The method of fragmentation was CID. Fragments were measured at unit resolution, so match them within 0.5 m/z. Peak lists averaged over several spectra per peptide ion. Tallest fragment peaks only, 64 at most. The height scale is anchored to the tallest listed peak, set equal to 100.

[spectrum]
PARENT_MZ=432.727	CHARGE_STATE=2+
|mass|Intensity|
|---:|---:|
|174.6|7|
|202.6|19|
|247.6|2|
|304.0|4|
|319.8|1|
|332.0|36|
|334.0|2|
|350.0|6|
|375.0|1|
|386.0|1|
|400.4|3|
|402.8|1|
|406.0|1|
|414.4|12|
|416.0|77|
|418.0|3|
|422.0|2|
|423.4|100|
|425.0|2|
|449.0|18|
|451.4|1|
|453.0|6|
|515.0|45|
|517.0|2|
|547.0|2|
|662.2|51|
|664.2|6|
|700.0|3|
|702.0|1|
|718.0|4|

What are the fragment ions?
- y4, 416.0
- y5 +V, 515.0
- y6 +F, 662.2
- b2 +DS, 202.6
- b3 +F, 350.0
- b4 +V, 449.0
- b7 +PAT, 718.0
- b7-H2O, 700.0
- b3-H2O or y6^2, 332.0
- p-H2O^2, 423.4

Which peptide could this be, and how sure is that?
1. DSFVPATK (98%)

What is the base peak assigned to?
Peak at m/z 423.4, assigned p-H2O^2: the whole peptide after loss of water.

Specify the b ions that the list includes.
b2, b3, b4 and b7.